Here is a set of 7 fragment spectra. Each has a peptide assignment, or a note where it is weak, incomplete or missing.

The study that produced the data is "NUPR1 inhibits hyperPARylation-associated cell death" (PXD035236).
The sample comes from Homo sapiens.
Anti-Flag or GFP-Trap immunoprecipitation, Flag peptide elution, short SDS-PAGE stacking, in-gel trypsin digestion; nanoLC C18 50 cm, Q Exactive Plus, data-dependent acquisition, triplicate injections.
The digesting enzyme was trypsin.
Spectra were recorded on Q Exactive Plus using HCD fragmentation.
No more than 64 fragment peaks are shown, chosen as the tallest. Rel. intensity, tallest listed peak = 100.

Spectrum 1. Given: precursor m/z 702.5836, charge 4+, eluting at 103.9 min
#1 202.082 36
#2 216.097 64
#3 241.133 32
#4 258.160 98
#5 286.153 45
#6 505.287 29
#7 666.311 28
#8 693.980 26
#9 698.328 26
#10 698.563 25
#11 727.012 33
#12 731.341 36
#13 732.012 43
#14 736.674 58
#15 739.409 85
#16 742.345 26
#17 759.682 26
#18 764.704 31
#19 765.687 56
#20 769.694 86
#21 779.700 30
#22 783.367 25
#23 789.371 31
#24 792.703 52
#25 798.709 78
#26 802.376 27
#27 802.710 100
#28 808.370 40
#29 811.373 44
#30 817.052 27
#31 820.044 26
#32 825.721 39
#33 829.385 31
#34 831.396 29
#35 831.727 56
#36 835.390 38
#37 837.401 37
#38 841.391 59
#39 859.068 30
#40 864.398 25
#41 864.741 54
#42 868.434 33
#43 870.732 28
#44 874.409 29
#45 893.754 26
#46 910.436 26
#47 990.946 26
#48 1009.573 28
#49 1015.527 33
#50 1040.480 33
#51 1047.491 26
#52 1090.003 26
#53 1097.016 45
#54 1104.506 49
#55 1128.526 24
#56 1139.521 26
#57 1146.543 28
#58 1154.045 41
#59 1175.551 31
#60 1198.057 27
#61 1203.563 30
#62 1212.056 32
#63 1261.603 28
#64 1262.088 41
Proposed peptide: AYHEQLSVAEITNAC[Carbamidomethyl]FE[Carbamidomethyl]PANQMVK
Confidence in the match: 25%
Alternative assignments: AYHEQLSVAEITNAC[Carbamidomethyl]FEPANQM[Carbamidomethyl]VK - 10%; none of these - 65%
What each peak is for the first candidate:
mz,ion
505.287,y4
1090.003,y19(2+)
1154.045,y20(2+)
742.345,b6
829.385,b7
1128.526,b10
831.396,y14-H2O(2+)
811.373,b7-H2O
910.436,b8-H2O
835.390,b15-H2O(2+)
698.328,p-NH3(4+)

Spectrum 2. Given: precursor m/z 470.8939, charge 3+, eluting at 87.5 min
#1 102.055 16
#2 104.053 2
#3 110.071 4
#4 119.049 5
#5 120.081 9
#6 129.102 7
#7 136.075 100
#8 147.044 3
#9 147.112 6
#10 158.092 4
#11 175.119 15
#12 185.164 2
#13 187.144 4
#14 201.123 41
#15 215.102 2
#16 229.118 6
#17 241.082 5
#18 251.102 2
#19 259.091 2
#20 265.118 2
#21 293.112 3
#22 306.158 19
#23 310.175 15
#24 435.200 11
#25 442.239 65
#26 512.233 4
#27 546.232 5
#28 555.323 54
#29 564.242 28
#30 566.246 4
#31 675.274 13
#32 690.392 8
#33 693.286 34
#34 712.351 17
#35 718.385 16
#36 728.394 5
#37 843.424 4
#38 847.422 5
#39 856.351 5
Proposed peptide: RLGDLYEEEMR
Confidence in the match: 99%
Modifications: none
Bond coverage: 7 of 10
Protein match: Vimentin (VIM, P08670)
What each peak is:
mz,ion
175.119,y1
306.158,y2
435.200,y3
564.242,y4
693.286,y5
856.351,y6
442.239,b4
555.323,b5
718.385,b6
847.422,b7
158.092,y1-NH3
546.232,y4-H2O
675.274,y5-H2O
690.392,a6
201.123,int. DL-CO
229.118,int. DL
241.082,int. EE-H2O
259.091,int. EE
265.118,int. YE-CO
293.112,int. YE
102.055,imm(E)
104.053,imm(M)
136.075,imm(Y)

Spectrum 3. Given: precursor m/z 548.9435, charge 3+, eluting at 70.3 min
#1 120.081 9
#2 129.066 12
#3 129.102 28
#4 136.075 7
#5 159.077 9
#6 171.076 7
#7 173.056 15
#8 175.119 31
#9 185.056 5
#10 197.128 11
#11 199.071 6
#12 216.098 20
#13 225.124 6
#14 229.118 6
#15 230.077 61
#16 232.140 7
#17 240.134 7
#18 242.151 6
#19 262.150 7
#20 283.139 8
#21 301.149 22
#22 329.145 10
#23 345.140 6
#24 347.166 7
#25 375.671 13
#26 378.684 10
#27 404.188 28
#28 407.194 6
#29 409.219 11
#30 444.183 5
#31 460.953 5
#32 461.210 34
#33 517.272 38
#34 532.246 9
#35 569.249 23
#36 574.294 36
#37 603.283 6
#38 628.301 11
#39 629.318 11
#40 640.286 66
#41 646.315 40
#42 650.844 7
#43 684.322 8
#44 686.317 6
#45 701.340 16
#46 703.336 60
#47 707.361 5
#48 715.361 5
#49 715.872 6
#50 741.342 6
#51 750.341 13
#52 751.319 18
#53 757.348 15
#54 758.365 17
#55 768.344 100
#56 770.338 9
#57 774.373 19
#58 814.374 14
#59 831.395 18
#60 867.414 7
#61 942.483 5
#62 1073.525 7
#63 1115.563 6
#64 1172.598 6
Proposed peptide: TNEKVELQELND[Carbamidomethyl]R
Confidence in the match: 70%
Alternative assignments: none of these - 30%
What each peak is:
mz,ion
175.119,y1
347.166,y2
461.210,y3
574.294,y4
703.336,y5
831.395,y6
1073.525,y8
1172.598,y9
650.844,y10(2+)
715.361,y11(2+)
216.098,b2
345.140,b3
701.340,b6
942.483,b8
444.183,y3-NH3
686.317,y5-NH3
814.374,y6-NH3
407.194,y6-H2O(2+)
199.071,b2-NH3
684.322,b6-NH3

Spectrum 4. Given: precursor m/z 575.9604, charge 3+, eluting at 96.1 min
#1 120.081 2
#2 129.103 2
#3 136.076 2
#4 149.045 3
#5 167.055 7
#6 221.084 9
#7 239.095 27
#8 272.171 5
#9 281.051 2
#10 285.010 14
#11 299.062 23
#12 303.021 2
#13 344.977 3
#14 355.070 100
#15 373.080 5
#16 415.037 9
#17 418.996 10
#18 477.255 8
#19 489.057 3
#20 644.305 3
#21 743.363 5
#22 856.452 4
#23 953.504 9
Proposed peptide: ETNLDSLPLVD[Carbamidomethyl]THSK
Confidence in the match: 20%
Alternative assignments: ETNLDSLPLVDTH[Carbamidomethyl]SK - 15%; none of these - 65%
What each peak is for the first candidate:
mz,ion
644.305,y5
743.363,y6
856.452,y7
953.504,y8
477.255,y8(2+)
129.103,y1-H2O

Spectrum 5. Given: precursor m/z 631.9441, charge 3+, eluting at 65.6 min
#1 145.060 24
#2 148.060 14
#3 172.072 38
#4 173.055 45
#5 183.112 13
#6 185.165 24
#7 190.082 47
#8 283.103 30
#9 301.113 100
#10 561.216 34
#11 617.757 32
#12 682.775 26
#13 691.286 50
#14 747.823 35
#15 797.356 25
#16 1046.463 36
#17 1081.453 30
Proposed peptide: DGQVINE[Carbamidomethyl]TSQHHDDLE
Confidence in the match: 25%
Alternative assignments: none of these - 75%
What each peak is:
mz,ion
148.060,y1
1081.453,y9
691.286,y11(2+)
747.823,y12(2+)
797.356,y13(2+)
173.055,b2
301.113,b3
682.775,y11-NH3(2+)
283.103,b3-H2O
145.060,a2

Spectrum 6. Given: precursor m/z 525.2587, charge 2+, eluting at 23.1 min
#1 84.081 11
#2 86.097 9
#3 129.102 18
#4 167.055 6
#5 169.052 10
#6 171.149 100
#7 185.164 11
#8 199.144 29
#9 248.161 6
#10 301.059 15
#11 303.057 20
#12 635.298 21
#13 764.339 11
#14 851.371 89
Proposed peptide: VVSETND[Carbamidomethyl]TK
Confidence in the match: 70%
Alternative assignments: none of these - 30%
What each peak is:
mz,ion
248.161,y2
635.298,y5
764.339,y6
851.371,y7
199.144,b2
129.102,y1-H2O
171.149,a2
84.081,imm(K-NH3)

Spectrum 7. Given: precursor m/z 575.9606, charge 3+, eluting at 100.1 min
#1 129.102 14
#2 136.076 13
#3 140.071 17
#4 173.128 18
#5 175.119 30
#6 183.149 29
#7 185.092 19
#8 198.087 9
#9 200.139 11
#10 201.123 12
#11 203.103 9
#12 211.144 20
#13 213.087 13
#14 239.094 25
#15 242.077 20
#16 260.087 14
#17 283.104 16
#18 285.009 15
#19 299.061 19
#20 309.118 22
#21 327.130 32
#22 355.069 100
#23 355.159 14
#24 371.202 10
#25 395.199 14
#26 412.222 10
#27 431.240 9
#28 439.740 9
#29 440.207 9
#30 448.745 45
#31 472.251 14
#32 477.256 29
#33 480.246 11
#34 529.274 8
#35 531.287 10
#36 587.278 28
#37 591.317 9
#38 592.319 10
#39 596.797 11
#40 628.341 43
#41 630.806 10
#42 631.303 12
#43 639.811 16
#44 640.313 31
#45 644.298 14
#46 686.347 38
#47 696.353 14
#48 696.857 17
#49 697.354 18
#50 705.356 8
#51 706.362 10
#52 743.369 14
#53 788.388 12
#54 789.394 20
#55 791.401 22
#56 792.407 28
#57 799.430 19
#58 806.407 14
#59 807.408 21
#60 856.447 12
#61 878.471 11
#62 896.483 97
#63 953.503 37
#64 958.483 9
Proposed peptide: ETNLD[Carbamidomethyl]SLPLVDTHSK
Confidence in the match: 35%
Alternative assignments: none of these - 65%
What each peak is:
mz,ion
371.202,y3
472.251,y4
587.278,y5
686.347,y6
799.430,y7
896.483,y8
448.745,y8(2+)
129.102,y1-H2O
878.471,y8-H2O
439.740,y8-H2O(2+)
213.087,b2-H2O
327.130,b3-H2O
203.103,a2